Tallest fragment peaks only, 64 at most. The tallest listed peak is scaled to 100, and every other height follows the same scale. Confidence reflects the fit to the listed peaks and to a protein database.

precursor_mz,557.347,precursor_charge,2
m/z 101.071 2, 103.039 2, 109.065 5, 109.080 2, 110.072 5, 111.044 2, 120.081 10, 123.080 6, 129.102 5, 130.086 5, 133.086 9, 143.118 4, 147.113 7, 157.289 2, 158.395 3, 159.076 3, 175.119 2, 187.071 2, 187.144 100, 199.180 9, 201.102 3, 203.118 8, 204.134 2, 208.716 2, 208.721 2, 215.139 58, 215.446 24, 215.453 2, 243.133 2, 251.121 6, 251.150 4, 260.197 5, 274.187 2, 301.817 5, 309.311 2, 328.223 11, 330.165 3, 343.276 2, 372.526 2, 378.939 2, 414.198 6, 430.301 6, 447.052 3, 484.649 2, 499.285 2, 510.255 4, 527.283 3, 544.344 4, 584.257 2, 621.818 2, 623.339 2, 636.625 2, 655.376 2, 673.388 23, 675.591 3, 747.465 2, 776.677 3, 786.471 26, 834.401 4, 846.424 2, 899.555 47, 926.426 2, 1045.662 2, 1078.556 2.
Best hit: TLLIENGILK [very strong, 99%]
PTMs: none
Formula: C51H92N12O15
Monoisotopic mass: 1112.6805 Da
Bond coverage: 7 of 9
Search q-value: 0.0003
Source protein: Metalloprotease slr1322 (slr1322, P74002)
Location: 333-342
Neutral mass: 1112.679 Da
Stretches of unproven order: T1-L2, G7-I8
Peak assignments:
ion	m/z
y1	147.113
y2	260.197
y4	430.301
y5	544.344
y6	673.388
y7	786.471
y8	899.555
b2	215.139
b3	328.223
y1-H2O	129.102
y1-NH3	130.086
y6-H2O	655.376
a2	187.144
internal IE	243.133
internal IENG	414.198

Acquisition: Sampled organism(s): Synechocystis sp. PCC 6803. Sample details: strain: PCC 6803 wild type; material: cells; genotype: wild type carrying rhamnose-inducible FLAG-tagged protein plasmid; medium: CD medium, high-density cultivation; time: 24 h after rhamnose induction; extract: anti-FLAG co-immunoprecipitation eluate. Cleaved with trypsin. The mass spectrometer used for acquisition was Q Exactive HF. Fragment peaks have been charge-reduced to 1+ wherever their charge could be determined.